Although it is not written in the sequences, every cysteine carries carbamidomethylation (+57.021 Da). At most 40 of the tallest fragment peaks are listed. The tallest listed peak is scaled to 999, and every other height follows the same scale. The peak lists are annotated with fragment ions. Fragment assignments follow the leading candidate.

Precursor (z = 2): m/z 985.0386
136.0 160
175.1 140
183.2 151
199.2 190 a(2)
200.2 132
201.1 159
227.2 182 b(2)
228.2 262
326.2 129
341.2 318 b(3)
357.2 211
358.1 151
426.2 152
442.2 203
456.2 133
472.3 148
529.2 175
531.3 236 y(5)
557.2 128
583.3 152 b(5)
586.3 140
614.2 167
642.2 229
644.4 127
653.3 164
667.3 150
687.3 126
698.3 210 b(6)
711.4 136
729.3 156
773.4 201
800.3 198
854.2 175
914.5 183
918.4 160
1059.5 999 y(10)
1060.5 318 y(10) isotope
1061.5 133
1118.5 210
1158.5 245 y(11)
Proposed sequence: LLNLEDIVPAECALSALK
Match confidence: 90%
Elemental formula: C87H149N21O28S
Theoretical neutral mass: 1968.0602 Da
Precursor error: +1.3 ppm
Backbone bonds with an ion: 7 of 17
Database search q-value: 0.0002
Organism: Trichodesmium erythraeum
Precursor neutral mass: 1968.063 Da

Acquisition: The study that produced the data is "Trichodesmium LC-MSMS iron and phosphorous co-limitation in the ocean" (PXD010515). The sample under study is from Trichodesmium erythraeum IMS101. Experimental condition: strain: IMS101. Protein cleavage by trypsin. Spectra from Orbitrap Fusion. Fragment masses are of low resolution, good to about 0.5 m/z.